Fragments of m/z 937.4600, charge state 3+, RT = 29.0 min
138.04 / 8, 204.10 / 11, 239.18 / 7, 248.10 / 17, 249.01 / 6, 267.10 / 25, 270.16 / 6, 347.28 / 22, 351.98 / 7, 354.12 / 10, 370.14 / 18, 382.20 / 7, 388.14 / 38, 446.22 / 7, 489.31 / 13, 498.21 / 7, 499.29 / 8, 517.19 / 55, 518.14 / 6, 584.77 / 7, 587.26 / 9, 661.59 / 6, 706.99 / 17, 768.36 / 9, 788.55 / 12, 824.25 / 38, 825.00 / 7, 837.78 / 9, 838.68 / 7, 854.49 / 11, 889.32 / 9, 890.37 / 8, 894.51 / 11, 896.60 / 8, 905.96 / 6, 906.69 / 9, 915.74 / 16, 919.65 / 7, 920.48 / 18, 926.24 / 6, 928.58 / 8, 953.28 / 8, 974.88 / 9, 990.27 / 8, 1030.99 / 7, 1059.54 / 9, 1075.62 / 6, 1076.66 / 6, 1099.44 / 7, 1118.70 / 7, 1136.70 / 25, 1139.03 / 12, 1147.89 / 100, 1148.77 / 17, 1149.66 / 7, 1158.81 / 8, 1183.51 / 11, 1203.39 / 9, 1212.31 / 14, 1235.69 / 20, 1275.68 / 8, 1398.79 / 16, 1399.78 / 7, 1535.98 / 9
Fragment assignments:
y2+ +TK 248.10
y3+ +V 347.28
y4+ +V 446.22
y6+ +SQ 661.59
y9+ +SSA 906.69
y11+ +TE 1136.70
y12+ +V 1235.69
y13+ +Y 1398.79
y14+ +H 1535.98
y14++ 768.36
y19++ 990.27
y21++ +AF 1099.44
y22++ +P 1147.89
y23++ +E 1212.31
b3+ +YSH 388.14
b4+ +E 517.19
b12+ 1275.68
b13++ +H 706.99
b14++ +Y 788.55
b15++ +V 837.78
b17++ +TE 953.28
b22++ 1183.51
y11-H2O+ 1118.70
y23-H2O++ 1203.39
b3-H2O+ 370.14
b4-H2O+ 499.29
b19-H2O++ 1030.99
a4+ 489.31
y16++ or y24+++ 854.49
b4+ isotope 518.14
y13+ isotope 1399.78
Peptide: YSHEPAFTVATAHYVTESSASQVVTK (confidence 99%)
Theoretical neutral mass: 2809.3559 Da
Mass error: +0.8 ppm
Share of listed intensity explained: 61%
Cleavages seen: 13 of 25
From protein: Erythrocyte membrane protein band 4.1 like 3 (Epb41l3, A0A5F8MPE1)
Protein's organism: Mus musculus
Order taken from the database: Y1-H3, A6-F7, T8-A12, T16-E17, S18-A20, S21-Q22, T25-K26

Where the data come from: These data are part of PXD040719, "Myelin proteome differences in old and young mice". This sample is of Mus musculus origin. Recorded for this sample: strain: C57BL/6J; material: sciatic nerve myelin fraction (pooled nerves); extract: myelin isolated by sucrose gradient ultracentrifugation. Proteins were proteolysed with trypsin. Fragment spectra were generated by HCD and measured on Orbitrap Fusion Lumos. Fragment m/z values are accurate only to about 0.5.